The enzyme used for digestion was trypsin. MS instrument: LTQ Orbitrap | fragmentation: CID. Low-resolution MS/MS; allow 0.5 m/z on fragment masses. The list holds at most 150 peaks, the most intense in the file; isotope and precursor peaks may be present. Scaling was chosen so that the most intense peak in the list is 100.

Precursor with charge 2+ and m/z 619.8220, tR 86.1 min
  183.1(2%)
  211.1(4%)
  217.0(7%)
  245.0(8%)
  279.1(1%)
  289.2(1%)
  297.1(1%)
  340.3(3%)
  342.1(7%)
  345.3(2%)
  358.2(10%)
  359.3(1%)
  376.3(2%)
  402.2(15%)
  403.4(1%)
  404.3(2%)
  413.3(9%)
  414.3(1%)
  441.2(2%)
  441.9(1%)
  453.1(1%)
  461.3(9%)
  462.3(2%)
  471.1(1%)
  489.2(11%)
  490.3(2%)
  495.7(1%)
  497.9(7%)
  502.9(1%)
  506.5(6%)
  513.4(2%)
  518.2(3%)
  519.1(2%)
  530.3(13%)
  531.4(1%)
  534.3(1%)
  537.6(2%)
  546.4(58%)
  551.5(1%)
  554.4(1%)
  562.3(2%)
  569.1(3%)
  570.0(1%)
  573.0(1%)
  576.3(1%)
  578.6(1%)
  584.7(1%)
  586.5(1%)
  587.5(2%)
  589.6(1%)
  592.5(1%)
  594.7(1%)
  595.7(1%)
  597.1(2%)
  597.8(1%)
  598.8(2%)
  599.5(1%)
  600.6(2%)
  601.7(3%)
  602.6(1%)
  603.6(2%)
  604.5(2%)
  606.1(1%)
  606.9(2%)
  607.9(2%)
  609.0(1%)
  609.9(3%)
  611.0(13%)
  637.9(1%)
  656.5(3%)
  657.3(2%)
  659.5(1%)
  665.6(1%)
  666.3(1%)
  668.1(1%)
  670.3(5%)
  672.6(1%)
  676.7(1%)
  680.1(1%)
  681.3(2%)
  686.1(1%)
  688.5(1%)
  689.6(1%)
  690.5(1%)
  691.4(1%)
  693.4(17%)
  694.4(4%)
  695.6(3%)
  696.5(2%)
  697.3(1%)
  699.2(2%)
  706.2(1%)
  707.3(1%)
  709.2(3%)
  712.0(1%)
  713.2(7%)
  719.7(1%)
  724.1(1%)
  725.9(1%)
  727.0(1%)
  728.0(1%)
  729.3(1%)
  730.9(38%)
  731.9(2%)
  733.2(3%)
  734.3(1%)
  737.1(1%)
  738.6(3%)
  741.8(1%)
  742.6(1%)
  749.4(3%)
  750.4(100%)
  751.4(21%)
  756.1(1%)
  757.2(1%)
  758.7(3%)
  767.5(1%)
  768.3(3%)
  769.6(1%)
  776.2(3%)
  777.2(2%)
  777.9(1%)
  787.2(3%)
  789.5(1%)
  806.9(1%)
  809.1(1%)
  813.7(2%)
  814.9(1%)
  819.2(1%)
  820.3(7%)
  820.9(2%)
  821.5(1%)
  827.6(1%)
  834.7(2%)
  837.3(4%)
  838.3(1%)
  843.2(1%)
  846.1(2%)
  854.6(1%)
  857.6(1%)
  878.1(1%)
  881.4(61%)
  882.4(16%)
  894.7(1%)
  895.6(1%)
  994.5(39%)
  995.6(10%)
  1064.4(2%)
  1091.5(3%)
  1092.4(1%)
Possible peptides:
  FPLMGYQGGLR (0.99)
Formula: C57H87N15O14S
Monoisotopic mass: 1237.6278 Da
Intensity explained: 65%
Bonds covered: 7 of 10
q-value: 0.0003
Residues whose order the peaks leave open: G8-R11
Peak identities: a2 = 217.0, b2 = 245.0, b3-H2O = 340.3, b3 = 358.2, b3 13C = 359.3, y4 = 402.2, y4 13C = 403.4, a4 = 461.3, b4 = 489.2, b4 13C = 490.3, y9++ = 497.9, y5 = 530.3, y5 13C = 531.4, y10++ = 546.4, precursor-H2O++ = 611.0, a6 = 681.3, y6 = 693.4, y6 13C = 694.4, b6 = 709.2, y7 = 750.4, y7 13C = 751.4, b7-NH3 = 820.3, b7 = 837.3, b7 13C = 838.3, y8 = 881.4, y8 13C = 882.4, y9 = 994.5, y9 13C = 995.6, y10 = 1091.5, y10 13C = 1092.4